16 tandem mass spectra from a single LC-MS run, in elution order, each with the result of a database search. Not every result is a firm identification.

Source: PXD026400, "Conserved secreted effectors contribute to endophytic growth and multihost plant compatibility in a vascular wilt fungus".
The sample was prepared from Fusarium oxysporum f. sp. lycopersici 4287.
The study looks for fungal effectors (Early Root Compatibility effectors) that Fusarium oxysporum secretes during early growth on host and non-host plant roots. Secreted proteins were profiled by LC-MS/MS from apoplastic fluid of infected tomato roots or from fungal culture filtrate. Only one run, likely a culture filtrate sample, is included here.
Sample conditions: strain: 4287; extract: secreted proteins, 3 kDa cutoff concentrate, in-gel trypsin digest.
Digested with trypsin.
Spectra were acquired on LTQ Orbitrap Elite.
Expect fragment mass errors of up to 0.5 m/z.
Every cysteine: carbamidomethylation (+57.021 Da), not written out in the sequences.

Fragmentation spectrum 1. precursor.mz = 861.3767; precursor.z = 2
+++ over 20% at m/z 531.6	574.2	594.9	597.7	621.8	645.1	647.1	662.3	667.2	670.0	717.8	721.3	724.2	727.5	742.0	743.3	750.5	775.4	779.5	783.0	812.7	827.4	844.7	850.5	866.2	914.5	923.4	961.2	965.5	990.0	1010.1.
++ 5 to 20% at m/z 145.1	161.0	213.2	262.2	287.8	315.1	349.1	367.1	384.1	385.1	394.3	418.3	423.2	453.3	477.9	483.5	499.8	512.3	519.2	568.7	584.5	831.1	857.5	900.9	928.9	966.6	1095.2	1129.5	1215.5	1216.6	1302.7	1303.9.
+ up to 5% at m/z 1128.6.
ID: TSGSSSSYSGSSGATGVDK
Confidence in the match: very likely
Share of listed intensity explained: 8%
Protein match: Murein transglycosylase (FOXG_00030, A0A0J9WFM2)
Stretches of unproven order: T1-S5, S9-S12, G13-A14, G16-V17, D18-K19
Peak annotations:
  161.0 a2
  262.2 y2
  315.1 b4-H2O
  418.3 y4
  483.5 y11 2+
  519.2 y5
  647.1 y7
  965.5 y11
  966.6 y11 13C
  1128.6 y12
  1215.5 y13
  1302.7 y14

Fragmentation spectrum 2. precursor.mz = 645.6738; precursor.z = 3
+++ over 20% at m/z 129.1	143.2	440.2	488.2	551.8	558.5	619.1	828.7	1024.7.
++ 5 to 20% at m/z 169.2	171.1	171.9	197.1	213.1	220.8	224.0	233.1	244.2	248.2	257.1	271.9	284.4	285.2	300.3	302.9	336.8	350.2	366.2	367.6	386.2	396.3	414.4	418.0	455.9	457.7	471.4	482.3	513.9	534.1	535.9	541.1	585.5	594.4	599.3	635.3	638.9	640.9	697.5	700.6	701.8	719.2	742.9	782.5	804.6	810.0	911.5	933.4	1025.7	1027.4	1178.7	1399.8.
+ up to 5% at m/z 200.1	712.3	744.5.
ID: AVEAKPDAEPVTKPEEPK
Confidence in the match: very likely
Share of listed intensity explained: 27%
Protein match: AMP-activated protein kinase glycogen-binding domain-containing protein (FOXG_05538, A0A0J9UUG4)
Stretches of unproven order: A1-V2, A4-K5, P6-A8, P10-V11, T12-K13, P14-E16, P17-K18
Peak annotations:
  129.1 y1-H2O
  143.2 a2
  171.1 b2
  244.2 y2
  300.3 b3
  471.4 a5
  482.3 b5-NH3
  599.3 y5
  719.2 y13 2+
  782.5 b8
  828.7 y7
  911.5 b9
  1024.7 y9
  1025.7 y9 13C

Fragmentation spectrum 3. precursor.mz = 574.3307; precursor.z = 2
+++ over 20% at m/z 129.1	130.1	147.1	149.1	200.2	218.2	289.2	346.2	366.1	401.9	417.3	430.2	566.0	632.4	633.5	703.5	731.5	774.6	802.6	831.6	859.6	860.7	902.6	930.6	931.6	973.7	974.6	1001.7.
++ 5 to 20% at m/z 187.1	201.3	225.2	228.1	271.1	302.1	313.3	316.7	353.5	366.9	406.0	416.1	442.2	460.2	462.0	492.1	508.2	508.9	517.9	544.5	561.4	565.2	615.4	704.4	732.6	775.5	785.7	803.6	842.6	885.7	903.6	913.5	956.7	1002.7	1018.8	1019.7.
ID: RLGYAAVAGAAK
Confidence in the match: very likely
Share of listed intensity explained: 59%
Stretches of unproven order: R1-A5
Peak annotations:
  129.1 a1 or y1-H2O
  147.1 y1
  200.2 y2-H2O
  218.2 y2
  289.2 y3
  346.2 y4
  401.9 b8 2+
  417.3 y5
  544.5 b5-NH3
  561.4 b5
  615.4 b6-NH3
  632.4 b6
  633.5 b6 13C
  731.5 b7
  732.6 b7 13C
  785.7 b8-NH3
  802.6 b8
  803.6 b8 13C
  842.6 b9-NH3
  859.6 b9
  860.7 b9 13C
  913.5 b10-NH3
  930.6 b10
  931.6 b10 13C
  1001.7 b11
  1002.7 b11 13C

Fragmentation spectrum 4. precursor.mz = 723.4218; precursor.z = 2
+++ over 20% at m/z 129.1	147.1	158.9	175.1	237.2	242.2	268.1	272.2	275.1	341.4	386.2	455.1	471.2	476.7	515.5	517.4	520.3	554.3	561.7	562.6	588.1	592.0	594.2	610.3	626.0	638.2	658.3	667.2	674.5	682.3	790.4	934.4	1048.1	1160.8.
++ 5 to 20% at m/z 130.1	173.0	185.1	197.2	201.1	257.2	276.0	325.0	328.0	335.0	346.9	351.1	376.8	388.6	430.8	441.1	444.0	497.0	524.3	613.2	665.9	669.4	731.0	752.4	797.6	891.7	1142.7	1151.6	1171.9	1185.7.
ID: ATLESFKPTPVKK
Confidence in the match: very likely
Share of listed intensity explained: 19%
Protein match: PH domain-containing protein (FOXG_00817, A0A0J9U7W9)
Stretches of unproven order: A1-T2, E4-F6, P8-T9, P10-V11
Peak annotations:
  129.1 y1-H2O
  147.1 y1
  173.0 b2
  257.2 y2-H2O
  268.1 b3-H2O
  275.1 y2
  471.2 y4
  554.3 y5-H2O
  669.4 y6
  797.6 y7
  1142.7 y10-H2O
  1160.8 y10

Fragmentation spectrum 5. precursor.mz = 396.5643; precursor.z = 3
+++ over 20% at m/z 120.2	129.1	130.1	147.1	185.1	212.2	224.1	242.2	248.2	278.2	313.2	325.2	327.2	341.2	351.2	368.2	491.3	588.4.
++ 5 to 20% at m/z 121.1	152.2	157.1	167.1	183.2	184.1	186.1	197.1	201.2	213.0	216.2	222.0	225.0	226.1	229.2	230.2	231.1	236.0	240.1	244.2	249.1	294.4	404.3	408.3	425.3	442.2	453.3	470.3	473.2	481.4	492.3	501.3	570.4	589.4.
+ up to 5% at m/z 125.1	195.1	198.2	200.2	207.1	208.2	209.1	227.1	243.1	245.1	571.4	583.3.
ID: FKPNLPSGVTK
Confidence in the match: near certain
Share of listed intensity explained: 37%
Protein match: glucan endo-1,6-beta-glucosidase (FOXG_02921, A0A0J9UID5)
Stretches of unproven order: F1-P3, G8-V9
Peak annotations:
  129.1 y1-H2O
  147.1 y1
  230.2 y2-H2O
  244.2 b4 2+
  248.2 y2
  351.2 y7 2+
  404.3 y4
  408.3 y8 2+
  470.3 b4-NH3
  491.3 y5
  492.3 y5 13C
  588.4 y6
  589.4 y6 13C

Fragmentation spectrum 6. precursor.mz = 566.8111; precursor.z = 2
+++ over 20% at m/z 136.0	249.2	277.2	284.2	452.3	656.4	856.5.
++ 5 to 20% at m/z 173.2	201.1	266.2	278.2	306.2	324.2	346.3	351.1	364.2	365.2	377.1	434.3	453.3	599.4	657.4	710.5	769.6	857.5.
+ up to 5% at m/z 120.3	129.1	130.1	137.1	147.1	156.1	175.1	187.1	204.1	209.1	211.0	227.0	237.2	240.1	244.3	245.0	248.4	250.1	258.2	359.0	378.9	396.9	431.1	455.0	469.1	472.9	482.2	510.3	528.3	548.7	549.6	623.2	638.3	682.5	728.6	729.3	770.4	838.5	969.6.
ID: YLSLGFPAHK
Confidence in the match: near certain
Share of listed intensity explained: 57%
Protein match: chitinase (FOXG_10748, A0A0J9VHJ3)
Stretches of unproven order: P7-A8
Peak annotations:
  129.1 y1-H2O
  147.1 y1
  249.2 a2
  266.2 y2-H2O
  277.2 b2
  284.2 y2
  346.3 b3-H2O
  364.2 b3
  434.3 y4-H2O
  452.3 y4
  453.3 y4 13C
  599.4 y5
  656.4 y6
  657.4 y6 13C
  769.6 y7
  770.4 y7 13C
  838.5 y8-H2O
  856.5 y8
  857.5 y8 13C
  969.6 y9

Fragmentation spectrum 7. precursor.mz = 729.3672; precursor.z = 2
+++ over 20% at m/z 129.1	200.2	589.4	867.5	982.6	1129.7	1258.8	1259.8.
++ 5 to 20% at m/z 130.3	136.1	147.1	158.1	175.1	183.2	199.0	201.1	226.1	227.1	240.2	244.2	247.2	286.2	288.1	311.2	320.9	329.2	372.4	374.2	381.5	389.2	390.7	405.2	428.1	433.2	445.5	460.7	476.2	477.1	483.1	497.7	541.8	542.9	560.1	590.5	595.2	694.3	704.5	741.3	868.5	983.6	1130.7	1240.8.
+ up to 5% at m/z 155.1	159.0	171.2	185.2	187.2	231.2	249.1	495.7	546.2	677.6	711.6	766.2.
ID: AKEFDYDSLTLR
Confidence in the match: near certain
Share of listed intensity explained: 52%
Protein match: inorganic diphosphatase (FOXG_04988, A0A0J9UTY2)
Stretches of unproven order: A1-K2, S8-L9, T10-L11
Peak annotations:
  136.1 Y immonium
  158.1 y1-NH3
  175.1 y1
  183.2 b2-NH3
  200.2 b2
  311.2 b3-H2O
  329.2 b3
  389.2 y3
  476.2 b4
  589.4 y5
  590.5 y5 13C
  704.5 y6
  867.5 y7
  868.5 y7 13C
  982.6 y8
  983.6 y8 13C
  1129.7 y9
  1130.7 y9 13C
  1258.8 y10
  1259.8 y10 13C

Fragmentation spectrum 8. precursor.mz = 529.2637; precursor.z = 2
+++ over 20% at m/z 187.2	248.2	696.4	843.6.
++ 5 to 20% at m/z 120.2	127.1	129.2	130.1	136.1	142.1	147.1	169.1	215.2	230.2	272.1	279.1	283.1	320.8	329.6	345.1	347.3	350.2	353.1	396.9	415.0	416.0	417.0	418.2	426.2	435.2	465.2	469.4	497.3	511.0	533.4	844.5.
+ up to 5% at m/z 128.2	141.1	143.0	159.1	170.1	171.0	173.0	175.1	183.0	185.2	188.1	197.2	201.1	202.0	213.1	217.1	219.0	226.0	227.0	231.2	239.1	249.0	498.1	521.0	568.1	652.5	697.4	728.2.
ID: DVFYDAVTK
Confidence in the match: near certain
Share of listed intensity explained: 56%
Protein match: FAD-binding PCMH-type domain-containing protein (FOXG_04049, A0A0J9UMM2)
Stretches of unproven order: D1-V2
Peak annotations:
  120.2 F immonium
  129.2 y1-H2O
  136.1 Y immonium
  147.1 y1
  187.2 a2
  197.2 b2-H2O
  215.2 b2
  230.2 y2-H2O
  248.2 y2
  347.3 y3
  418.2 y4
  497.3 a4
  533.4 y5
  696.4 y6
  697.4 y6 13C
  843.6 y7
  844.5 y7 13C

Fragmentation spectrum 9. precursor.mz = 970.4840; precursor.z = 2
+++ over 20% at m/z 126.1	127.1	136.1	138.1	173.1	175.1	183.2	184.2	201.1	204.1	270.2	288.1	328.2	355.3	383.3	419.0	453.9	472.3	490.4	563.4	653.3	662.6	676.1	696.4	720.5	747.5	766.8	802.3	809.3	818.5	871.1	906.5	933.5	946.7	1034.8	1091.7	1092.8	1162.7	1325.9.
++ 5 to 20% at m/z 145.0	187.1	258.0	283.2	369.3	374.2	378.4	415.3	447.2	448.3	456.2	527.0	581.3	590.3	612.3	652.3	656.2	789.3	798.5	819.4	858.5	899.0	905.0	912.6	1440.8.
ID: SISIVDYAGTDAPTTSSVR
Confidence in the match: near certain
Share of listed intensity explained: 45%
Protein match: GH16 domain-containing protein (FOXG_08810, A0A0J9V9F3)
Stretches of unproven order: S1-I2, I4-V5, P13-V18
Peak annotations:
  136.1 Y immonium
  173.1 a2
  175.1 y1
  183.2 b2-H2O
  201.1 b2
  270.2 b3-H2O
  288.1 b3
  383.3 b4-H2O
  472.3 a5
  747.5 y7
  818.5 y8
  819.4 y8 13C
  906.5 b9
  933.5 y9
  1034.8 y10
  1091.7 y11
  1092.8 y11 13C
  1162.7 y12
  1325.9 y13
  1440.8 y14

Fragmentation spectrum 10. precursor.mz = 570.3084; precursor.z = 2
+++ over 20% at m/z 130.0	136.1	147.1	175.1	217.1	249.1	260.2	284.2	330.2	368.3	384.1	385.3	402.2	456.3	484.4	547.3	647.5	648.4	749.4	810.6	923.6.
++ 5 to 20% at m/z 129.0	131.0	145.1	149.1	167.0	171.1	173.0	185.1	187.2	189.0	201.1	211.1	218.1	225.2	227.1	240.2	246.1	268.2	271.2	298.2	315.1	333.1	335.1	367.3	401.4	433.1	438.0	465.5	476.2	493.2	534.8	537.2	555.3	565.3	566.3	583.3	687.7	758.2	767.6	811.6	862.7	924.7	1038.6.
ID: TDLYYVPIR
Confidence in the match: near certain
Share of listed intensity explained: 44%
Protein match: Dipeptidyl-peptidase V (FOXG_00292, A0A0J9WFY3)
Stretches of unproven order: P7-I8
Peak annotations:
  136.1 Y immonium
  175.1 y1
  189.0 a2
  217.1 b2
  271.2 y2-NH3
  330.2 b3
  367.3 y3-H2O
  368.3 y3-NH3
  385.3 y3
  484.4 y4
  493.2 b4
  647.5 y5
  648.4 y5 13C
  810.6 y6
  811.6 y6 13C
  923.6 y7
  924.7 y7 13C
  1038.6 y8

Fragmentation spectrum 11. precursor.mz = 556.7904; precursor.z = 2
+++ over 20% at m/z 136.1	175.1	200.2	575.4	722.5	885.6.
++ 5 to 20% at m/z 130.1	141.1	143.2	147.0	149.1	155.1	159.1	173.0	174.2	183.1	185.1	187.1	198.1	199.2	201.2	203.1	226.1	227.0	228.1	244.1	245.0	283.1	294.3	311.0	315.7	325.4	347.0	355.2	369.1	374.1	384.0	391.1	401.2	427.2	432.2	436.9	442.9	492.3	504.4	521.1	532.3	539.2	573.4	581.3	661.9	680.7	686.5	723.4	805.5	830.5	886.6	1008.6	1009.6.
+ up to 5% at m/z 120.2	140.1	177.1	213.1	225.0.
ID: NIYFALTDR
Confidence in the match: very likely
Share of listed intensity explained: 47%
Protein match: Alpha-amylase (FOXG_16920, A0A0J9WA39)
Stretches of unproven order: N1-I2, Y3-F4, L6-D8
Peak annotations:
  120.2 F immonium
  136.1 Y immonium
  175.1 y1
  200.2 a2
  228.1 b2
  374.1 b3-NH3 or y3-NH3
  391.1 y3 or b3
  504.4 y4
  575.4 y5
  581.3 a5
  722.5 y6 or b6
  805.5 b7-H2O
  885.6 y7
  886.6 y7 13C

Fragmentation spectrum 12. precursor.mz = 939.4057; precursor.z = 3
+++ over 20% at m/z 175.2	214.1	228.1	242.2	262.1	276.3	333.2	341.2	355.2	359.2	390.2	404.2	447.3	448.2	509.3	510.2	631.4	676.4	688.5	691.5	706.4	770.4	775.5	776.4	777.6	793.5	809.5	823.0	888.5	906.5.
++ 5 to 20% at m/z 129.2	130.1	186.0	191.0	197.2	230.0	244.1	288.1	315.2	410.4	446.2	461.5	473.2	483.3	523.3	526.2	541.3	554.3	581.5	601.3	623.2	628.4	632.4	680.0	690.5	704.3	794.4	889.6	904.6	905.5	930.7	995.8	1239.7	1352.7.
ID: unknown

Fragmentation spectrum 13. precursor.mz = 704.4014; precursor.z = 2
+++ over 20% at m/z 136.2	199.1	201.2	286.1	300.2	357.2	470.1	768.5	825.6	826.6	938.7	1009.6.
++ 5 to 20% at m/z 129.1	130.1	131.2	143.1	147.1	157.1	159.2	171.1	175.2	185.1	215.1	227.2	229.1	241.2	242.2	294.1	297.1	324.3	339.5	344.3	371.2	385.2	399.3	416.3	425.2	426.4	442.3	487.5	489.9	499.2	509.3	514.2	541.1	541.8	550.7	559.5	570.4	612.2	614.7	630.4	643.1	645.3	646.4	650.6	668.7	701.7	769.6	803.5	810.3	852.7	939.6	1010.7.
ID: GIDIALGPATGPLGR
Confidence in the match: near certain
Share of listed intensity explained: 44%
Protein match: beta-glucosidase (FOXG_02349, A0A0J9UG69)
Stretches of unproven order: G1-I2, P8-T10, P12-G14
Peak annotations:
  143.1 a2
  157.1 y1-H2O
  171.1 b2
  175.2 y1
  215.1 y2-NH3
  286.1 b3
  371.2 a4
  399.3 b4
  442.3 y4
  470.1 y10 2+ or b5
  499.2 y5
  768.5 y8
  769.6 y8 13C
  825.6 y9
  826.6 y9 13C
  938.7 y10
  939.6 y10 13C
  1009.6 y11
  1010.7 y11 13C

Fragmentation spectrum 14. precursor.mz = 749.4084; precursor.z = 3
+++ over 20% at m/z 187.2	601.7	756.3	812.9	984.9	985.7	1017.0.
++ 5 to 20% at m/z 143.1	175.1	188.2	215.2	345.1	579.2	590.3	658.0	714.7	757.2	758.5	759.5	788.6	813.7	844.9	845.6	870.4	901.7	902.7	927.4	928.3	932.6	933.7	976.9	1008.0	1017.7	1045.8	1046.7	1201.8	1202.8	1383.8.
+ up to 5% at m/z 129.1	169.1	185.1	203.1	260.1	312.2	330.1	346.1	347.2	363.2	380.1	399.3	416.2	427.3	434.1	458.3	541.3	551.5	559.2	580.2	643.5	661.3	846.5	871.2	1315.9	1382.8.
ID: none found

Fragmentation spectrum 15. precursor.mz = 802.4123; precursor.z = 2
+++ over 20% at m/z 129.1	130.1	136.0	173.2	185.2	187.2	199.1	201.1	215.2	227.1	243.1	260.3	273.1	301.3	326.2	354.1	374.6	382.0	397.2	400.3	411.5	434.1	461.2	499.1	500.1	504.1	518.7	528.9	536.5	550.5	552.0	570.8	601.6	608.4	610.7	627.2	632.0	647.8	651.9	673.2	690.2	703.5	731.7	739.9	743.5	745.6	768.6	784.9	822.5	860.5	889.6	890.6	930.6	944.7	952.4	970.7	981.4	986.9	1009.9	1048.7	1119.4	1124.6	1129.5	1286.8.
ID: no peptide assigned

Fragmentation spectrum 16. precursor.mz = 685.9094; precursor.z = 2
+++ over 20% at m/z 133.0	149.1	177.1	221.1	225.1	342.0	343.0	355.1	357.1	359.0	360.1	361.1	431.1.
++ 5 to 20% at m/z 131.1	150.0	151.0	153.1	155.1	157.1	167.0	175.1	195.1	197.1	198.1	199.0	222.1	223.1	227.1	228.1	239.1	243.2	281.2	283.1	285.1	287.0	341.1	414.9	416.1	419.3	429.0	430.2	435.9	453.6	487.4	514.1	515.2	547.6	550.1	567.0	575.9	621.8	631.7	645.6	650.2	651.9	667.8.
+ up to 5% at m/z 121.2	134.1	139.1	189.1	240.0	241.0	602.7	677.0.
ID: unknown